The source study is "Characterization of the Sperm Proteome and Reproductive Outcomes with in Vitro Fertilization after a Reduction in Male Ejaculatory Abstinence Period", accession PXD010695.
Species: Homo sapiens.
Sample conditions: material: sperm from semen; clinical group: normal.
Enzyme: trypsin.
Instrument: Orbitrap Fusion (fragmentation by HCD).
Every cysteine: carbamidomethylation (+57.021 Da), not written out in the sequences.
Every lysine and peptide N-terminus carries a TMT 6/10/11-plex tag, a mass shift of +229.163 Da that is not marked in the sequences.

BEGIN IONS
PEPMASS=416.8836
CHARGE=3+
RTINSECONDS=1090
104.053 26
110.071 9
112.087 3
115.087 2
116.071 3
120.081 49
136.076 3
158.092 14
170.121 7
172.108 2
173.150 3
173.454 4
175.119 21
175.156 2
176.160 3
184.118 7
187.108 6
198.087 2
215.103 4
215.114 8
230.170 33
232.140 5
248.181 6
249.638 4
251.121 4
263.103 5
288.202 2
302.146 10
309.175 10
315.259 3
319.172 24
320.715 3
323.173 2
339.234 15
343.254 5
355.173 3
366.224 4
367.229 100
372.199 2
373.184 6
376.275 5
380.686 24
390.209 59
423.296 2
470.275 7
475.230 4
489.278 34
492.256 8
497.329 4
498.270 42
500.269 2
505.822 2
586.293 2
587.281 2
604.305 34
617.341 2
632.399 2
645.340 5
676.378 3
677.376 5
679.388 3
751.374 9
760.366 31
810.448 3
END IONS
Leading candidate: HMFDVASGR - 99%
Monoisotopic mass: 1247.6284 Da | Backbone bonds with an ion: 8 of 8 | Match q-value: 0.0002
Matched peaks: {"imm(M)": 104.053, "imm(H)": 110.071, "imm(R-NH3)": 112.087, "imm(F)": 120.081, "y1-NH3": 158.092, "y1": 175.119, "b1++": 184.118, "internal DV-CO": 187.108, "internal DV": 215.103, "y2-NH3": 215.114, "whole tag": 230.170, "y2": 232.140, "b2++": 249.638, "internal FD": 263.103, "y3-NH3": 302.146, "y3": 319.172, "b3++": 323.173, "a1": 339.234, "b1": 367.229, "y4-H2O": 372.199, "y4-NH3": 373.184, "b4++": 380.686, "y4": 390.209, "a2": 470.275, "y5": 489.278, "b2": 498.270, "y6-H2O": 586.293, "y6-NH3": 587.281, "y6": 604.305, "a3": 617.341, "b3": 645.340, "y7": 751.374, "b4": 760.366}